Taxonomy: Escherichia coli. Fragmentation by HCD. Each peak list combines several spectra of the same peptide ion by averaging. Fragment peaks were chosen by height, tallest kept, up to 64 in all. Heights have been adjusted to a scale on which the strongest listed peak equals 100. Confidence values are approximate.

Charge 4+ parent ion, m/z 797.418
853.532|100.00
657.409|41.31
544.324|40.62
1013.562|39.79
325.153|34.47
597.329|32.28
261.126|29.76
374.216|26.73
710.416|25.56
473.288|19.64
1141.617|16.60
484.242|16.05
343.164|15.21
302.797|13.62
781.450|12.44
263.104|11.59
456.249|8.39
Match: LPSDLAIATFGDNELLDFLQC[Carbamidomethyl]PVLAVAQR
Confidence: 90%
Modified residues: carbamidomethylation on C21
Chemical formula: C143H228N36O44S
Matched intensity: 79%
Cleavages seen: 10 of 28
From protein: Catabolite repressor/activator (cra, P0ACP1)
Location: 264-292
Taxon: Escherichia coli
Peaks accounted for: int DF 263.10; y3+ 374.22; y4+ 473.29; int PSDLA 484.24; y5+ 544.32; b6+ 597.33; y6+ 657.41; b7+ 710.42; b8+ 781.45; y8+ 853.53; y9+ 1013.56; y10+ 1141.62